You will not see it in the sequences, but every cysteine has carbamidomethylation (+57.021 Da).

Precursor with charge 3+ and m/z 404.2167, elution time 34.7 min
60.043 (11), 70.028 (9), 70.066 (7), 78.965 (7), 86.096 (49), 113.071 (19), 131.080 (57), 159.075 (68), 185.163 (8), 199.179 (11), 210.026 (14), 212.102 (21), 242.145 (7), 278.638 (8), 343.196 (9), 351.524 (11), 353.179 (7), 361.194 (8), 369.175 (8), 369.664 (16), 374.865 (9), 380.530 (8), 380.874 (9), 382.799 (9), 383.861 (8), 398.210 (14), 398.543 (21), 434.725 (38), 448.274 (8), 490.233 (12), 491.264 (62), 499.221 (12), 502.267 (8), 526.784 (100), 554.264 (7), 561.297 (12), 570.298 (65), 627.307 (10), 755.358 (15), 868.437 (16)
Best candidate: ASALIQHEWR
Match confidence: 0.99
Calculated monoisotopic mass: 1209.6255 Da; Mass error: +2.3 ppm; Share of listed intensity explained: 77%; Bond coverage: 8 of 9; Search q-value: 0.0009; From protein: Mitochondrial outer membrane protein porin of 36 kDa (L484_021090, W9R9M3); Location: 237-246; Stretches of unproven order: W9-R10
Matched peaks:
86.096 immonium L/I
131.080 a2
159.075 b2
212.102 b3-H2O
343.196 b4
351.524 y8+++
361.194 y2
369.175 y5-H2O++
369.664 y5-NH3++
398.210 precursor-H2O+++
398.543 precursor-NH3+++
434.725 y6++
490.233 y3
491.264 y7++
526.784 y8++
561.297 y9-H2O++
570.298 y9++
627.307 y4
755.358 y5
868.437 y6

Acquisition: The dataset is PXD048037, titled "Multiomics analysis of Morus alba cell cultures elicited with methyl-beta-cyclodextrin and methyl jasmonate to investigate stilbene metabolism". Organism of origin: Morus alba. The sample: material: suspension culture cells; extract: total protein, phenol extraction, tryptic digest. The proteins had been digested by trypsin. Mass spectrometer 6550 iFunnel Q-TOF LC/MS, fragmentation CID.